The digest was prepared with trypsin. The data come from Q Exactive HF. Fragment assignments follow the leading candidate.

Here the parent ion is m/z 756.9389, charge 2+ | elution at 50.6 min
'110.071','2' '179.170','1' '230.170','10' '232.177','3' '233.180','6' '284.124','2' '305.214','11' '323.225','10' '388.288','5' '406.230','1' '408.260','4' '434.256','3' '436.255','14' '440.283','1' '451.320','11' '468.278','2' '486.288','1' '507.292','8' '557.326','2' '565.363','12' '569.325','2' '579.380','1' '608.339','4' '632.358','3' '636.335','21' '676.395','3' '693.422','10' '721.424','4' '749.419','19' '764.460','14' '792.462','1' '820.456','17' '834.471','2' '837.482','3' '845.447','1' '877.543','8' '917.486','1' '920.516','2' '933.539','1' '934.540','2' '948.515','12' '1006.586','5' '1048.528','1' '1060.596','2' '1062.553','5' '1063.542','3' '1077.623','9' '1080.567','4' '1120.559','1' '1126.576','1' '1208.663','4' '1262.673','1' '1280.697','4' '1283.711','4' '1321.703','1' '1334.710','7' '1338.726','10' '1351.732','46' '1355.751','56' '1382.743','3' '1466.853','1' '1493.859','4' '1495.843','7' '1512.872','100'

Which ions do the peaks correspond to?
| m/z | ion |
|---|---|
| 451.32 | y1+ |
| 565.36 | y2+ |
| 693.42 | y3+ |
| 764.46 | y4+ |
| 877.54 | y5+ |
| 1006.59 | y6+ |
| 1077.62 | y7+ |
| 436.26 | b1+ |
| 507.29 | b2+ |
| 636.34 | b3+ |
| 749.42 | b4+ |
| 820.46 | b5+ |
| 948.52 | b6+ |
| 1062.55 | b7+ |
| 676.40 | y3-NH3+ |
| 1060.60 | y7-NH3+ |
| 408.26 | a1+ |
| 608.34 | a3+ |
| 721.42 | a4+ |
| 792.46 | a5+ |
| 920.52 | a6+ |
| 1512.87 | prec+ |
| 305.21 | intact tag |

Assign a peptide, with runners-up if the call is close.
[+304.2071]-MAELAQNK[+304.2071] - 99%

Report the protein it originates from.
Spectrin, beta, non-erythrocytic 4 (Sptbn4, A0A0G2K677), residues 1394 to 1401 (not unique: other genes encoding it, 1).